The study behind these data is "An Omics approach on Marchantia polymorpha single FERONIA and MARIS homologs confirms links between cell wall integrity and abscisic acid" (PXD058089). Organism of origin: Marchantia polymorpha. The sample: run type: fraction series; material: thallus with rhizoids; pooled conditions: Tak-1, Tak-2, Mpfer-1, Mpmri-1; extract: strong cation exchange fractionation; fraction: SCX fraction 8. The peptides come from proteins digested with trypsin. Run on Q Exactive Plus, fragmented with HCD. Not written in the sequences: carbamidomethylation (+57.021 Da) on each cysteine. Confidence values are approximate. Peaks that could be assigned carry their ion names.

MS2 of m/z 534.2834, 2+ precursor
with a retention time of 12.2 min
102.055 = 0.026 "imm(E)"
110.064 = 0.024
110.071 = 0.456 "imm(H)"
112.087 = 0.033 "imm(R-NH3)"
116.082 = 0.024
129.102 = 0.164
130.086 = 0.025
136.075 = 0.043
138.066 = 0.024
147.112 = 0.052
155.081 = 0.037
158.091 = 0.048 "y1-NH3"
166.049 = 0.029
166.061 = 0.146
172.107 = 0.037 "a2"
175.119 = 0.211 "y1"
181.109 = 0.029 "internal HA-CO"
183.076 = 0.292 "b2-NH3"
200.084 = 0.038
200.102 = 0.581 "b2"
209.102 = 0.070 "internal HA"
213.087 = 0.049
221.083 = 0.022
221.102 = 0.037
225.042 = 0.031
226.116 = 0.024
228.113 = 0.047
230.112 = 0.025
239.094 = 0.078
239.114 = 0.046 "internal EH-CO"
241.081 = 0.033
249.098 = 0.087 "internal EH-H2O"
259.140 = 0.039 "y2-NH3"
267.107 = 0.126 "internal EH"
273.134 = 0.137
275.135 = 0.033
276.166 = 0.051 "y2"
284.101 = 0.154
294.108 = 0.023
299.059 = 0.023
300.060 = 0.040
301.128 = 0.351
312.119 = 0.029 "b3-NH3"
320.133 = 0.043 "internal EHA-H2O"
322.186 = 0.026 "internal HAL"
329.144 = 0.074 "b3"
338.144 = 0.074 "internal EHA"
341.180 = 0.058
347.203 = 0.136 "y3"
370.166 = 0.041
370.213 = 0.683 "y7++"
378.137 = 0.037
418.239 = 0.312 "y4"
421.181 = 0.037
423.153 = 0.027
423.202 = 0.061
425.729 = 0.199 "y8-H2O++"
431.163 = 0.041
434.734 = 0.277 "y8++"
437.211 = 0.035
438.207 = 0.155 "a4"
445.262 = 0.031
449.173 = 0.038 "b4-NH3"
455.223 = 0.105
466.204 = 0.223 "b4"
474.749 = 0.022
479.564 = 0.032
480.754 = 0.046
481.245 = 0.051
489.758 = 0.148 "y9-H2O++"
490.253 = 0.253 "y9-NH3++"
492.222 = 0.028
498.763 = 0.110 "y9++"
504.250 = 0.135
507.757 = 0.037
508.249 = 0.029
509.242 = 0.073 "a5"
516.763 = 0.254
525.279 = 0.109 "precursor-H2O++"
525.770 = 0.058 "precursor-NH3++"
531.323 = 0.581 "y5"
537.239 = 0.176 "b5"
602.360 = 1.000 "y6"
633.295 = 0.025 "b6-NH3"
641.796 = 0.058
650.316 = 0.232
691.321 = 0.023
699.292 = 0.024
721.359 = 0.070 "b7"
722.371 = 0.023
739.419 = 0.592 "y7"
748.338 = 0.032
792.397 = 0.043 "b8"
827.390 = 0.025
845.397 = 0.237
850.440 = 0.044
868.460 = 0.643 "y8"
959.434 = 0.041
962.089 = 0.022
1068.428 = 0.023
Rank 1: AQEHALAATR, very strong
Molecular formula: C44H74N16O15
Share of listed intensity explained: 70%
Bonds covered: 9 of 9
Source protein: Myb-like domain-containing protein (AXG93_1163s1120, A0A176VWE5)
Species: Marchantia polymorpha
Neutral mass: 1066.552 Da
Residues the ladder does not order: none